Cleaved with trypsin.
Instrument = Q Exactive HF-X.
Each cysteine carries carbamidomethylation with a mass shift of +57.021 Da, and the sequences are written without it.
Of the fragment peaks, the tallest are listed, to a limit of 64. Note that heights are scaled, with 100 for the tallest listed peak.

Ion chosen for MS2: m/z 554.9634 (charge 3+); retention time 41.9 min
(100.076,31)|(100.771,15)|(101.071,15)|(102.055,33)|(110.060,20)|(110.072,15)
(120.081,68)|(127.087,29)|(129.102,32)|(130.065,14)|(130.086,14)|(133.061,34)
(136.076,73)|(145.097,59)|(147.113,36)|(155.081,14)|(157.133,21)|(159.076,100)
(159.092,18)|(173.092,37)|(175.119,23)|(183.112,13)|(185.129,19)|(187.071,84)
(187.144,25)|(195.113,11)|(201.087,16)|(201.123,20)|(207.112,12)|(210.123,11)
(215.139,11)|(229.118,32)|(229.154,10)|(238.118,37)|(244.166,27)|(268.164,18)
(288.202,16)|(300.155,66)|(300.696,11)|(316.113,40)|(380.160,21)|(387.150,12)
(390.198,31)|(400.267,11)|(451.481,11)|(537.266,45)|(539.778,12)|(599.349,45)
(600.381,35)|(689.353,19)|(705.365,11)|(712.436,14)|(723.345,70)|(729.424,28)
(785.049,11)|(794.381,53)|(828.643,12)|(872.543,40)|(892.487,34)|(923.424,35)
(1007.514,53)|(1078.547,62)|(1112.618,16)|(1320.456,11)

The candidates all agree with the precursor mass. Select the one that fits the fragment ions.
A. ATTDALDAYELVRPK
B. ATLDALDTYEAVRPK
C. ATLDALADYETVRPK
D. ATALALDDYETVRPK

Best fit: C
b and y ions matched to peaks: 4 for A, 7 for B, 12 for C and 9 for D.

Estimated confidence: 99%
Assignments: 102.055 -> Imm-E | 129.102 -> y1-H2O | 130.086 -> y1-NH3 | 136.076 -> Imm-Y | 145.097 -> a2 | 147.113 -> y1 | 155.081 -> b2-H2O | 173.092 -> b2 | 244.166 -> y2 | 268.164 -> b3-H2O | 300.155 -> internal LDA | 300.696 -> y5^2 | 400.267 -> y3 | 539.778 -> y9^2 | 600.381 -> y5 | 689.353 -> y12^2 | 729.424 -> y6 | 892.487 -> y7 | 1007.514 -> y8 | 1078.547 -> y9